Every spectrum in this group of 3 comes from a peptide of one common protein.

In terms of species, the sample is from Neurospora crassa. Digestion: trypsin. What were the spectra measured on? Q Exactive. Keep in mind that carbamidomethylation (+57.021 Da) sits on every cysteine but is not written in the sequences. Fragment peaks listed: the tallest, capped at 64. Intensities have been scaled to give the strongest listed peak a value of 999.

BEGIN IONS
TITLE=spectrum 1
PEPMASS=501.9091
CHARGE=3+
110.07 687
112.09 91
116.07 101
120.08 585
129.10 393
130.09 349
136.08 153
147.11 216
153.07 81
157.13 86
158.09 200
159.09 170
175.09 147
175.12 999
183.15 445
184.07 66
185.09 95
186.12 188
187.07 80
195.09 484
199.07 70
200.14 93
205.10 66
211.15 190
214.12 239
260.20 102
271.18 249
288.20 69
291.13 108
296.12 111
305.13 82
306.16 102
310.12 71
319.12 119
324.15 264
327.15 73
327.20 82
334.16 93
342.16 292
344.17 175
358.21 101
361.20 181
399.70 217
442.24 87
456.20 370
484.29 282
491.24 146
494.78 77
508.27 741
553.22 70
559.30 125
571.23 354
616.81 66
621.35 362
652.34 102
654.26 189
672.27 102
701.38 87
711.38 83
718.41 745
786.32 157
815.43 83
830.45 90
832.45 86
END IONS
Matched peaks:
* 110.07 = imm. H
* 112.09 = imm. R-NH3
* 120.08 = imm. F
* 158.09 = y1-NH3+
* 159.09 = imm. W
* 175.12 = y1+
* 183.15 = internal PI-CO
* 195.09 = b2+
* 205.10 = internal GF
* 211.15 = internal PI
* 306.16 = internal FW-CO
* 324.15 = b3-H2O+
* 334.16 = internal FW
* 342.16 = b3+
* 344.17 = y2-NH3+
* 358.21 = internal PIF
* 361.20 = y2+
* 456.20 = b4+
* 491.24 = y3-NH3+
* 508.27 = y3+
* 553.22 = b5-H2O+
* 571.23 = b5+
* 621.35 = y4+
* 654.26 = b6-H2O+
* 672.27 = b6+
* 701.38 = y5-NH3+
* 718.41 = y5+
* 786.32 = b7+
* 832.45 = y6+
Candidate peptides:
  HGFNDTNPIFWR [99%]

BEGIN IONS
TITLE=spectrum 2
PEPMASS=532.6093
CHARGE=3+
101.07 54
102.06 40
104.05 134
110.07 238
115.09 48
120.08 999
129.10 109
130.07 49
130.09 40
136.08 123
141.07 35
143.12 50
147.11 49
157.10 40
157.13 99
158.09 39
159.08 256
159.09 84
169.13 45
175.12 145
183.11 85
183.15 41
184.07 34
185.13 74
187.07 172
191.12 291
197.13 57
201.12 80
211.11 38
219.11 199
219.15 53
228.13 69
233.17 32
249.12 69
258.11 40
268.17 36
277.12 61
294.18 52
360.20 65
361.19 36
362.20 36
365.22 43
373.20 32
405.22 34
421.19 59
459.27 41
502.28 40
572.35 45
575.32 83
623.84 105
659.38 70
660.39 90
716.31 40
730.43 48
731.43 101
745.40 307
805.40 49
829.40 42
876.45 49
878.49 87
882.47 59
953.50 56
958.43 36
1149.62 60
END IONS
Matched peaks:
* 104.05 = imm. M
* 110.07 = imm. H
* 120.08 = imm. F
* 158.09 = y1-NH3+
* 159.09 = imm. W
* 169.13 = internal PV-CO
* 175.12 = y1+
* 191.12 = a2+
* 197.13 = internal PV
* 219.11 = b2+
* 268.17 = internal PVA
* 294.18 = internal PPV
* 365.22 = internal PPVA
* 373.20 = y6++
* 405.22 = internal PVAH
* 502.28 = internal PPVAH
* 575.32 = y10++
* 623.84 = y11++
* 745.40 = y6+
* 882.47 = y7+
* 953.50 = y8+
* 1149.62 = y10+
Candidate peptides:
  FAMPPVAHPSSWLR [99%]

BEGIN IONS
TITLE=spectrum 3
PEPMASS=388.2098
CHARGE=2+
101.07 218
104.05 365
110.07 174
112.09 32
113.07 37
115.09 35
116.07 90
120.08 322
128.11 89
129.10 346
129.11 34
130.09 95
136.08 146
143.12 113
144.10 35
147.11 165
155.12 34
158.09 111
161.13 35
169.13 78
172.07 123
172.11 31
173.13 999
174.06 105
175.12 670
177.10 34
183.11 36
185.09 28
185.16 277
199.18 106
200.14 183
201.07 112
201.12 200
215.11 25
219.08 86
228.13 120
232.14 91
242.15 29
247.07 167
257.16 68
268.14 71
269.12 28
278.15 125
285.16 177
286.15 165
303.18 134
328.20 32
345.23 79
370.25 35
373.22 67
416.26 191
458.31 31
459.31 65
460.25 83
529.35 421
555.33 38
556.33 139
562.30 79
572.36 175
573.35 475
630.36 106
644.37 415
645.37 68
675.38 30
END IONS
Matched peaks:
* 104.05 = imm. M
* 112.09 = imm. R-NH3
* 158.09 = y1-NH3+
* 175.12 = y1+
* 219.08 = a2+
* 247.07 = b2+
* 328.20 = y3-NH3+
* 345.23 = y3+
* 458.31 = y4+
* 529.35 = y5+
* 644.37 = y6+
Candidate peptides:
  MDALVAR [98%]

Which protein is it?
Proteasome subunit beta (pcb-5, Q7SD84).

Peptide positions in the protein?
MDALVAR (1-7), FAMPPVAHPSSWLR (38-51), HGFNDTNPIFWR (257-268).

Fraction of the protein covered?
Residue count: 33 covered of 291 total (11%).